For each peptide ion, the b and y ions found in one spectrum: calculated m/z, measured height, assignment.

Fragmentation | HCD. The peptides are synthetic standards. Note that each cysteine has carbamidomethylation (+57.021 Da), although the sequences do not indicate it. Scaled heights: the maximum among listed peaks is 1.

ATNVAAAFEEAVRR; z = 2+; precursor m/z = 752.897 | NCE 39
173.092 = 0.240 b2
175.119 = 1.000 y1
287.135 = 0.950 b3
331.220 = 0.060 y2
386.203 = 0.490 b4
430.288 = 0.030 y3
453.743 = 0.090 y7++
457.241 = 0.200 b5
489.262 = 0.130 y8++
501.326 = 0.200 y4
524.780 = 0.160 y9++
528.278 = 0.100 b6
560.299 = 0.220 y10++
599.315 = 0.060 b7
609.833 = 0.170 y11++
630.368 = 0.160 y5
666.855 = 0.250 y12++
717.378 = 0.190 y13++
759.411 = 0.090 y6
875.426 = 0.050 b9
906.479 = 0.190 y7
977.516 = 0.220 y8
1048.553 = 0.280 y9
1119.591 = 0.370 y10
1218.659 = 0.050 y11
1330.675 = 0.080 b13
1332.702 = 0.020 y12

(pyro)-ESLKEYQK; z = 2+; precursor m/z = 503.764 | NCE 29
147.113 = 1.000 y1
199.071 = 0.040 b2
275.171 = 0.180 y2
312.155 = 0.030 b3
348.190 = 0.270 y5++
366.682 = 0.010 b6++
404.732 = 0.200 y6++
430.711 = 0.010 b7++
438.235 = 0.430 y3
440.250 = 0.140 b4
448.248 = 0.060 y7++
567.277 = 0.610 y4
569.293 = 0.440 b5
695.372 = 0.180 y5
732.356 = 0.300 b6
808.456 = 0.020 y6
860.415 = 0.160 b7

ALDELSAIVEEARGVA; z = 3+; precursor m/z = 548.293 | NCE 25
185.128 = 0.260 b2
300.155 = 0.070 b3
301.666 = 0.030 y6++
366.188 = 0.090 y7++
402.246 = 0.090 y4
415.722 = 0.240 y8++
429.198 = 0.090 b4
473.283 = 0.320 y5
542.282 = 0.070 b5
602.326 = 0.570 y6
629.314 = 0.110 b6
700.351 = 0.520 b7
727.878 = 0.160 b14++
731.368 = 1.000 y7
813.435 = 0.440 b8
830.437 = 0.580 y8
912.504 = 0.090 b9
943.521 = 0.060 y9

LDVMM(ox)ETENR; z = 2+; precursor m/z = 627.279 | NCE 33
175.119 = 0.160 y1
229.118 = 0.850 b2
289.162 = 0.340 y2
328.187 = 0.580 b3
398.169 = 0.140 y6++
418.204 = 0.180 y3
459.227 = 0.050 b4
463.689 = 0.350 y7++
513.223 = 0.060 y8++
519.252 = 0.520 y4
606.263 = 0.020 b5
648.295 = 0.930 y5
795.330 = 1.000 y6
926.371 = 0.880 y7
1025.439 = 0.250 y8
1140.466 = 0.200 y9

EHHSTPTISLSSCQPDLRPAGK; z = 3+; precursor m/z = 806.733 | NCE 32
147.113 = 0.143 y1
204.134 = 0.095 y2
267.109 = 0.381 b2
321.208 = 0.095 y6++
372.224 = 0.143 y4
395.678 = 0.095 b7++
404.168 = 0.190 b3
427.248 = 0.095 y8++
452.220 = 0.095 b8++
495.736 = 0.143 b9++
528.325 = 0.095 y5
592.247 = 0.143 b5
641.409 = 0.619 y6
658.325 = 0.143 y12++
714.867 = 0.095 y13++
719.325 = 0.095 b13++
758.383 = 0.095 y14++
853.489 = 1.000 y8
903.432 = 0.095 b8
913.975 = 0.143 y17++
964.499 = 0.190 y18++
981.548 = 0.143 y9
990.464 = 0.095 b9
1008.015 = 0.095 y19++
1076.544 = 0.190 y20++
1103.548 = 0.143 b10
1141.578 = 0.190 y10
1228.610 = 0.286 y11
1315.642 = 0.286 y12
1428.726 = 0.095 y13
1515.758 = 0.095 y14

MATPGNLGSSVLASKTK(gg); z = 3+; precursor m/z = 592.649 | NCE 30
203.085 = 0.360 b2
261.156 = 0.130 y1
304.133 = 0.290 b3
324.687 = 0.030 y5++
362.203 = 0.280 y2
381.229 = 0.070 y6++
490.298 = 0.160 y3
572.250 = 0.110 b6
577.330 = 0.600 y4
648.367 = 1.000 y5
685.334 = 0.070 b7
688.381 = 0.020 y13++
736.907 = 0.660 y14++
742.355 = 0.020 b8
761.452 = 0.790 y6
787.431 = 0.150 y15++
822.949 = 0.020 y16++
829.387 = 0.030 b9
860.520 = 0.080 y7
916.419 = 0.070 b10
947.552 = 0.060 y8
1015.488 = 0.060 b11
1034.584 = 0.050 y9
1091.605 = 0.080 y10
1204.690 = 0.020 y11

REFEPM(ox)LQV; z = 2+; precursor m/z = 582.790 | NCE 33
118.086 = 0.040 y1
246.145 = 0.100 y2
281.635 = 0.050 b4++
286.151 = 0.030 b2
330.161 = 0.270 b5++
359.229 = 0.020 y3
403.679 = 0.270 b6++
433.219 = 0.100 b3
460.221 = 0.020 b7++
524.250 = 0.010 b8++
562.262 = 1.000 b4
603.317 = 0.030 y5
659.315 = 0.080 b5
806.350 = 0.900 b6
919.434 = 0.260 b7
1047.493 = 0.050 b8

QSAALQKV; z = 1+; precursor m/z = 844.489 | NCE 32
216.098 = 0.100 b2
246.181 = 0.430 y2
287.135 = 0.270 b3
358.172 = 1.000 b4
374.240 = 0.330 y3
471.256 = 0.750 b5
487.324 = 0.300 y4
558.361 = 0.190 y5
599.315 = 0.310 b6
629.398 = 0.100 y6
716.430 = 0.090 y7
727.410 = 0.080 b7